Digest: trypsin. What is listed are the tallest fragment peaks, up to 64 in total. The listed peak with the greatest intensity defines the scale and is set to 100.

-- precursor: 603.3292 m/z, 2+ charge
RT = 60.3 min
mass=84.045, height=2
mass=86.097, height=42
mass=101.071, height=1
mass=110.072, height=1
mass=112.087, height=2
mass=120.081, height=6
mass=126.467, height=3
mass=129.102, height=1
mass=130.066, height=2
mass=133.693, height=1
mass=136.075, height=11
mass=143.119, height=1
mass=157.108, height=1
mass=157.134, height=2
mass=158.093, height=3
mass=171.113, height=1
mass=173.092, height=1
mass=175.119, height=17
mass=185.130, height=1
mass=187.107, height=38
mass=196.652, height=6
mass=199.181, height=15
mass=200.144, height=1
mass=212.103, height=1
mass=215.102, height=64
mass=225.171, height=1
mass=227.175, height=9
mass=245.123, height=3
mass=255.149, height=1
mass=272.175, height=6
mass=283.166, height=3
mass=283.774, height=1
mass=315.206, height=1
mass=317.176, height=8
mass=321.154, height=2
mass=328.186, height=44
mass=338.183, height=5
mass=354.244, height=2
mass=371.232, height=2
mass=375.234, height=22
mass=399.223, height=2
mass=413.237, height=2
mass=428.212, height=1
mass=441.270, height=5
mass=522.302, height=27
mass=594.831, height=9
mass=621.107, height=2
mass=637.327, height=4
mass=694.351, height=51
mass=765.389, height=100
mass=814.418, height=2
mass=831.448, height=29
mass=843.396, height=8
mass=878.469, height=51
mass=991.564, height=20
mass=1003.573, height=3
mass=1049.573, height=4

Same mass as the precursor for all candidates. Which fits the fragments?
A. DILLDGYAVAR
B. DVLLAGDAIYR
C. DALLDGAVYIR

Option B: DVLLAGDAIYR. Matched b and y ions: 1 for A, 11 for B and 2 for C.

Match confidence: near certain, 99%
Ions assigned: 86.097 = immonium L/I, 112.087 = immonium R-NH3, 136.075 = immonium Y, 157.108 = y1-H2O, 157.134 = internal-LA-CO, 158.093 = y1-NH3, 175.119 = y1, 185.130 = internal-LA, 187.107 = a2, 199.181 = internal-LL-CO, 215.102 = b2, 227.175 = internal-LL, 321.154 = y2-NH3, 328.186 = b3, 338.183 = y2, 441.270 = b4, 522.302 = y4, 637.327 = y5, 694.351 = y6, 765.389 = y7, 878.469 = y8, 991.564 = y9